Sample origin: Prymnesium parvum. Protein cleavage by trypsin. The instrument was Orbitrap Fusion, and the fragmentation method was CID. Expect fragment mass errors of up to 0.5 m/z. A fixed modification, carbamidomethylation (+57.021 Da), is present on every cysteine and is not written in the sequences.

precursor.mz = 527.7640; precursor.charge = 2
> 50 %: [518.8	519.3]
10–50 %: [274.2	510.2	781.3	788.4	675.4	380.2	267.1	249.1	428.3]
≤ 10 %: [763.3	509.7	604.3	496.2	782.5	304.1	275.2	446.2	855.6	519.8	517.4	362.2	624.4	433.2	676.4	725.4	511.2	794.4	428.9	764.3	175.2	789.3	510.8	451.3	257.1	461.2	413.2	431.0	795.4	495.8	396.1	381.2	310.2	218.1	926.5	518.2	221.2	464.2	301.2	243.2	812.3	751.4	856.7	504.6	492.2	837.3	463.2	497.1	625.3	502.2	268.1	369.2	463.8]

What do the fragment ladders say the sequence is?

The uncharged mass of the precursor at m/z 527.7640 (2+) is 1053.513 Da.

y series, reading in from the C-terminus, initial value water plus a proton (19.018):
y1 175.2: +156.2 = R
y2 274.2: +99.0 = V
y4 446.2: +172.0 = perhaps A + T, or D + G (order unknown)
y5 517.4: +71.2 = A
y6 604.3: +86.9 = S
y7 675.4: +71.1 = A
y8 788.4: +113.0 = L/I
Delta (MH+ - last y): 266.1 = perhaps E + H (order unknown)

Take a proton (1.007) as the start and read the b series from the N-terminus:
b2 267.1: +266.1 = perhaps E + H (order unknown)
b3 380.2: +113.1 = L/I
b4 451.3: +71.1 = A
b? 781.3: +330.0 = a stretch of undetermined residues
The gap from the last b ion to the whole peptide (MH+, less water) is 255.2, which corresponds to perhaps R + V (order unknown)

Combined: [266.1 Da]LASA[172.0 Da]VR. These steps give only the mass of each gap. Each L may be isoleucine.

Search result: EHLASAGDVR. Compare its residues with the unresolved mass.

- EH: calculated 266.102, observed 266.1
- GD: calculated 172.048, observed 172.0
Its calculated mass is 1053.520 Da, and the precursor gives 1053.513.

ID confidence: 99%
Assigned peaks:
175.2 → y1
249.1 → b2-H2O
267.1 → b2
274.2 → y2
362.2 → b3-H2O
380.2 → b3
381.2 → b3 M+1
428.3 → y4-H2O
433.2 → b4-H2O
446.2 → y4
451.3 → b4
510.2 → a5
517.4 → y5
518.8 → prec-H2O++
604.3 → y6
675.4 → y7
676.4 → y7 M+1
763.3 → b8-H2O
764.3 → b8-H2O M+1
781.3 → b8
782.5 → b8 M+1
788.4 → y8
789.3 → y8 M+1